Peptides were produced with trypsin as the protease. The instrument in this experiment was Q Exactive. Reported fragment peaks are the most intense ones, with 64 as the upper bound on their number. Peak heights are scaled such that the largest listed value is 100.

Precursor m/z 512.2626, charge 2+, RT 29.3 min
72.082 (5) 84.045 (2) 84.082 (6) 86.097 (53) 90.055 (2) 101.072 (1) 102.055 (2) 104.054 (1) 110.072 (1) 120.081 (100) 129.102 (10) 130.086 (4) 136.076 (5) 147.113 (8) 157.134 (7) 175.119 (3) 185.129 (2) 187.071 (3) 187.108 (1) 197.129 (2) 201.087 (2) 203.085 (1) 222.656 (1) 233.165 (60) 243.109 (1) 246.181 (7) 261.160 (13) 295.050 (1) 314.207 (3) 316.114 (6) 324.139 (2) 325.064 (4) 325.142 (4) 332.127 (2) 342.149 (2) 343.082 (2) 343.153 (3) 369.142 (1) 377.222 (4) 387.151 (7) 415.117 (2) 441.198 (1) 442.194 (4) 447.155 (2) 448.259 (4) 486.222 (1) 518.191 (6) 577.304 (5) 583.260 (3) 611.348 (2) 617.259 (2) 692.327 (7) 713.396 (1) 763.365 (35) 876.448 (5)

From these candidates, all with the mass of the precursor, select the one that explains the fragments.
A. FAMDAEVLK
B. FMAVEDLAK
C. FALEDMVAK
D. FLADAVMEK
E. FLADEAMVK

Option: E; peptide: FLADEAMVK. Matched b and y fragment ions: 2 for A, 2 for B, 4 for C, 6 for D and 9 for E.

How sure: 99%
Ions assigned: 147.113: y1, 246.181: y2, 377.222: y3, 448.259: y4, 577.304: y5, 692.327: y6, 763.365: y7, 876.448: y8, 261.160: b2, 129.102: y1-H2O, 130.086: y1-NH3, 233.165: a2, 157.134: internal-LA-CO, 185.129: internal-LA, 187.071: internal-AD, 201.087: internal-EA, 203.085: internal-AM, 316.114: internal-ADE, 332.127: internal-EAM, 387.151: internal-ADEA, 447.155: internal-DEAM, 72.082: imm. V, 84.045: imm. E-H2O, 84.082: imm. K-NH3, 86.097: imm. L/I, 102.055: imm. E, 104.054: imm. M, 120.081: imm. F